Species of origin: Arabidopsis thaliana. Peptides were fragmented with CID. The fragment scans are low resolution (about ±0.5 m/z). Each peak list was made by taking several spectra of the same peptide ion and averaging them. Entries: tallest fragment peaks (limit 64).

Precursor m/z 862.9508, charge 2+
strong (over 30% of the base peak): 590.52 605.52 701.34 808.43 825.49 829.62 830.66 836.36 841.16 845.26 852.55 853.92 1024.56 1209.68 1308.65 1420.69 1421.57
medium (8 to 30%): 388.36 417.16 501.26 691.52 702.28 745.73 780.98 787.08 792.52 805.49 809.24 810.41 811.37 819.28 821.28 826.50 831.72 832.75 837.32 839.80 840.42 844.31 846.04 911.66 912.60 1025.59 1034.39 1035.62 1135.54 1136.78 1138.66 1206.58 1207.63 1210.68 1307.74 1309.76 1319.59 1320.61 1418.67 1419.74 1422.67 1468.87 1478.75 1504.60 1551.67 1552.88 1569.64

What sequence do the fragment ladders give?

The precursor ion at m/z 862.9508 carries charge 2+, so its neutral mass is 1723.887 Da.

With water plus a proton (19.018) as the starting point, the y ladder from the C-terminus reads:
y ion 417.16: +398.14 = a gap that this step does not resolve
y ion 701.34: +284.18 = tentatively F + H, or H + M(+15.99), or Q + R, order unknown
y ion 1034.39: +333.05 = tentatively F + W, or M(+15.99) + W, order unknown
y ion 1135.54: +101.15 = T
y ion 1206.58: +71.04 = A
y ion 1319.59: +113.01 = L/I
Subtracting the last y ion from MH+: 405.30 = T with the terminal +304.21

From the N-terminus, the b series, with one proton (1.007) as its origin:
b ion 590.52: +589.51 = tentatively E + R, or V + W, after taking off the terminal +304.21, order unknown
b ion 691.52: +101.00 = T
b ion 911.66: +220.14 = tentatively G + Y, order unknown
b ion 1024.56: +112.90 = L/I
b ion 1138.66: +114.10 = N
b ion 1209.68: +71.02 = A
b ion 1308.65: +98.97 = V
b ion 1468.87: +160.22 = tentatively C + G, order unknown
The last b ion falls 238.01 short of MH+ minus water, which corresponds to tentatively H + T, order unknown

That gives [+304.2054]-TLAT<220.14>LNAV<160.22><238.01>; these steps do not settle the rest. L = Leu or Ile.

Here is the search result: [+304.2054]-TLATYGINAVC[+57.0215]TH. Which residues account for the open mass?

220.14 Da is YG, whose residues add up to 220.085.
160.22 Da is C[+57.0215], whose residues add up to 160.031.
238.01 Da is TH, whose residues add up to 238.107.
Calculated mass 1723.887 Da; observed 1723.887 Da.

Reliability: 99%
Peak annotations:
853.92,p-H2O 2+
1308.65,b10
1209.68,b9
590.52,b3
1024.56,b7
701.34,y6
417.16,y3
1309.76,b10 isotope
1319.59,y12
1135.54,y10
1206.58,y11
1210.68,b9 isotope
1207.63,y11 isotope
1468.87,b11
1025.59,b7 isotope
691.52,b4
911.66,b6
1552.88,b12-NH3
501.26,b2-H2O
1138.66,b8
1034.39,y9
702.28,y6 isotope
1320.61,y12 isotope
912.60,b6 isotope